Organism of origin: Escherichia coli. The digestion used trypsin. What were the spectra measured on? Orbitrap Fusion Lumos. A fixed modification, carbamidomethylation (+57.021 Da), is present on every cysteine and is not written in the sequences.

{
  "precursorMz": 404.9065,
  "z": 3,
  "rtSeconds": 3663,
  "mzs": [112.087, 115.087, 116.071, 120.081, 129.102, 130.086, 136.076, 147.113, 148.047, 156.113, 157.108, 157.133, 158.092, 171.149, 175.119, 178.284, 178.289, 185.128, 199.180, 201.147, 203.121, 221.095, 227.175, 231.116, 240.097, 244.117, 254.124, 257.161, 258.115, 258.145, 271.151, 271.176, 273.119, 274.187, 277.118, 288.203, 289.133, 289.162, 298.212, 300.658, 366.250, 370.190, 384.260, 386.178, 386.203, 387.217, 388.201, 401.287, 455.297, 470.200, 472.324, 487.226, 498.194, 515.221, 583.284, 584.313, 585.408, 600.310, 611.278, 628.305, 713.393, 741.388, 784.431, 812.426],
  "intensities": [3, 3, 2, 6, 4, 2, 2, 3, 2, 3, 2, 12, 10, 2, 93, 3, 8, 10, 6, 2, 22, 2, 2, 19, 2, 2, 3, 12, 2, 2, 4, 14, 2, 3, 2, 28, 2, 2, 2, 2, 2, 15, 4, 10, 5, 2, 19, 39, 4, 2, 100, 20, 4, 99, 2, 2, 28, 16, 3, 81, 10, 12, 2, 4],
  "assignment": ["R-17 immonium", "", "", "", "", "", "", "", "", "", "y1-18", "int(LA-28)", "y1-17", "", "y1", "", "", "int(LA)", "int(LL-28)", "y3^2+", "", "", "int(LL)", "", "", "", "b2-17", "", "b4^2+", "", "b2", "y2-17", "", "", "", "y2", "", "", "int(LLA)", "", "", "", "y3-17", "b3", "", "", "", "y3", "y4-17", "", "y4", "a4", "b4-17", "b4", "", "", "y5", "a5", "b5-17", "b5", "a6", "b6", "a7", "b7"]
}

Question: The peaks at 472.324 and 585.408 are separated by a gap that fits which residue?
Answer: Difference 113.084, in line with leucine or isoleucine (L/I) (residue mass 113.084).

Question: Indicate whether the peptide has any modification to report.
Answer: Modifications to report: none.

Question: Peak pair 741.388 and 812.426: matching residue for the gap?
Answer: The match is alanine (A): gap 71.038, residue mass 71.037.

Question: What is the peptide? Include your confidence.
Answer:
1. NRDELLALIR | 0.99

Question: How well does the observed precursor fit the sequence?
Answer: The theoretical m/z is 404.9068, which gives an error of -0.8 ppm.